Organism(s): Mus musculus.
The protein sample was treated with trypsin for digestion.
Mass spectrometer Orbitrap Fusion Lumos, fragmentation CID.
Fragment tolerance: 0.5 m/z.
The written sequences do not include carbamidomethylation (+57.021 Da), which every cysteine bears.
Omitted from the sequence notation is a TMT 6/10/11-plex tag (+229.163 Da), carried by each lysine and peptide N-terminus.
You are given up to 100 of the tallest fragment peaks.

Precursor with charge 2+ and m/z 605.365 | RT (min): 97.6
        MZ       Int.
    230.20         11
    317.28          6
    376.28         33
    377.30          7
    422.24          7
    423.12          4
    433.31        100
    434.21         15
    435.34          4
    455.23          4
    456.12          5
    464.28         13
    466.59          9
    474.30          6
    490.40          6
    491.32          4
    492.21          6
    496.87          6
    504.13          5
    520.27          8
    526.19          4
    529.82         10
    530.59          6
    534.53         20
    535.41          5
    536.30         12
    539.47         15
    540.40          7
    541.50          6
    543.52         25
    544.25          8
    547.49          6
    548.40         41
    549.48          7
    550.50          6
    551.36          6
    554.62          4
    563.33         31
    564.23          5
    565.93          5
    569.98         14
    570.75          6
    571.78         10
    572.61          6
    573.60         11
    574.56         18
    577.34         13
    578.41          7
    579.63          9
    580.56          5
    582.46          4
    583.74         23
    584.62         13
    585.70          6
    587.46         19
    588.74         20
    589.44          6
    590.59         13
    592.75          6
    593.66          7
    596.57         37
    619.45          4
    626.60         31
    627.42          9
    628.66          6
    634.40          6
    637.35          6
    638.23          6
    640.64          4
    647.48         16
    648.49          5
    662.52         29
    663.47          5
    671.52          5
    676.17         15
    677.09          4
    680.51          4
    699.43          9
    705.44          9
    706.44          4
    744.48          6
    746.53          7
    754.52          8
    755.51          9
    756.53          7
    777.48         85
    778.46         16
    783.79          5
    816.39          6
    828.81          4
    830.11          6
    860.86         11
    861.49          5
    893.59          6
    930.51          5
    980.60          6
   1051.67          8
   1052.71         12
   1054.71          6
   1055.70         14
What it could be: {"YAVVDGK": 0.95}
PTMs: only the fixed ones
Molecular formula: C50[13C]8H94N10[15N]2O15
Intensity explained: 40%
Order taken from the database: Y1-A2
Annotated peaks: y1 +K 376.28, y2 +G 433.31, y3 +D 548.40, y4 +V 647.48, y5 +V 746.53, b2 +YA 464.28, b3 +V 563.33, b4 +V 662.52, b5 +D 777.48, b6-H2O 816.39, a4 634.40, p-H2O 2+ 596.57, y1 iso1 377.30, y2 iso1 434.21, y3 iso1 549.48, b3 iso1 564.23, y4 iso1 648.49, b4 iso1 663.47, b5 iso1 778.46